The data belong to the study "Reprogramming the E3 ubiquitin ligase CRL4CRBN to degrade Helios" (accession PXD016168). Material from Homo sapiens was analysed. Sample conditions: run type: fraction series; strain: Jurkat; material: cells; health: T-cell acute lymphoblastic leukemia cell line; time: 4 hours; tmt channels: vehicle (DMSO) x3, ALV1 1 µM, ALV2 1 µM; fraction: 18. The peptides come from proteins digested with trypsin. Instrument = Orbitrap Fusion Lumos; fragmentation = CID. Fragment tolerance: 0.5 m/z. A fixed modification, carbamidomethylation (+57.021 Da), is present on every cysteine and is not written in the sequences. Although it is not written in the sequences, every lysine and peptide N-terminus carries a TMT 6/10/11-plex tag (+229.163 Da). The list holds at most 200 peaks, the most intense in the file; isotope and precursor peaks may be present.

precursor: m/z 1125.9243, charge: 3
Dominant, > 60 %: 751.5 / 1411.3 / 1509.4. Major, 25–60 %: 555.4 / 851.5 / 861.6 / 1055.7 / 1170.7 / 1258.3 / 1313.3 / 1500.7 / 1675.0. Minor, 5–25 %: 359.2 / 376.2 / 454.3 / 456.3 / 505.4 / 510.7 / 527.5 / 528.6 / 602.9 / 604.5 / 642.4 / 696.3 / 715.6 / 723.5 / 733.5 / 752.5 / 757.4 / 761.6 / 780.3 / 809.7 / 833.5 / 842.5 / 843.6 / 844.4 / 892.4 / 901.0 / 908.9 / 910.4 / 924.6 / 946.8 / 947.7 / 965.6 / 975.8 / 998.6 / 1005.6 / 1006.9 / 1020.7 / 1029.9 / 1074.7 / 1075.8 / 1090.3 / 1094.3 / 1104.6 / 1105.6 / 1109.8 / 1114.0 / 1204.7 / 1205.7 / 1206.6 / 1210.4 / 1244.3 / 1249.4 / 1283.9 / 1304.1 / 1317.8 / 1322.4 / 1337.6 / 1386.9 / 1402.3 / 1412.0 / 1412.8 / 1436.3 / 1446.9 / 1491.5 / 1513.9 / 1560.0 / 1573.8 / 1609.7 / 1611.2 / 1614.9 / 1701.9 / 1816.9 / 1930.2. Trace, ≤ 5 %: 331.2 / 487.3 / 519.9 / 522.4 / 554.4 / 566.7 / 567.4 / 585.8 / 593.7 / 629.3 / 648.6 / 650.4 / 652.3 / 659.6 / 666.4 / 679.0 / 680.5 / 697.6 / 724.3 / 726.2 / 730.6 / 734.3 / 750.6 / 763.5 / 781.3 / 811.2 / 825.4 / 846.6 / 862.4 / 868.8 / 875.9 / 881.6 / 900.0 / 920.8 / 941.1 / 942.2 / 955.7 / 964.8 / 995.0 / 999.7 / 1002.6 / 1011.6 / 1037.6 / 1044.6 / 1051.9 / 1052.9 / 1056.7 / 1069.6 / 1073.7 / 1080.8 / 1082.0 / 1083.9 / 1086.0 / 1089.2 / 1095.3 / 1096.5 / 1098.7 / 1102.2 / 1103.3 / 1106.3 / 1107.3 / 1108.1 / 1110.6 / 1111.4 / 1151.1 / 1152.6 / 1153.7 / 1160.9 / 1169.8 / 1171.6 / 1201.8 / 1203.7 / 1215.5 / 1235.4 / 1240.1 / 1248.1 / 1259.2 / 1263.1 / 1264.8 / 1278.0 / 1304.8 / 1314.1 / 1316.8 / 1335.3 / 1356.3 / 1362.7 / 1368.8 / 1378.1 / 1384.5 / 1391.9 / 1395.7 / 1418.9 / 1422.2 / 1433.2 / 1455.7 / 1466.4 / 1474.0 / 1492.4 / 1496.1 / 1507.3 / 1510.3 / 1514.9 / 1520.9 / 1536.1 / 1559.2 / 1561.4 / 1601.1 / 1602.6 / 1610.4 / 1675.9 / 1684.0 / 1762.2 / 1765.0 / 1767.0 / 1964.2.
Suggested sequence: EPVPVPVQEIEIDSTTELDGHQEVEK
Certainty: confident, 99%
PTMs: only the fixed ones | Chemical formula: C142[13C]8H241N33[15N]2O52 | Calculated mass: 3374.7499 Da | Precursor error: +0.3 ppm | Bond coverage: 23 of 25 | Taxon: Homo sapiens | Neutral mass: 3374.751 Da | Stretches of unproven order: P4-V5, P6-V7
Peak labels:
359.2  b1
456.3  b2
505.4  y2
527.5  a3
555.4  b3
602.9  b9²⁺
604.5  y3
642.4  y9²⁺
723.5  a5
733.5  y4
751.5  b5
752.5  b5 iso1
842.5  y13-H2O²⁺
844.4  y5-NH3
851.5  y13²⁺
861.6  y5
947.7  b7
965.6  y15²⁺
998.6  y6
999.7  y6 iso1
1029.9  y16²⁺
1055.7  y7
1056.7  y7 iso1
1075.8  b8
1170.7  y8
1171.6  y8 iso1
1204.7  b9
1205.7  b9 iso1
1258.3  b21²⁺
1283.9  y9
1313.3  y21²⁺
1317.8  b10
1322.4  b22²⁺
1386.9  b23²⁺
1411.3  y23²⁺
1412.8  y10
1436.3  b24²⁺
1446.9  b11
1500.7  b25²⁺
1509.4  y25²⁺
1513.9  y11
1514.9  y11 iso1
1560.0  b12
1614.9  y12
1675.0  b13
1675.9  b13 iso1
1701.9  y13
1816.9  y14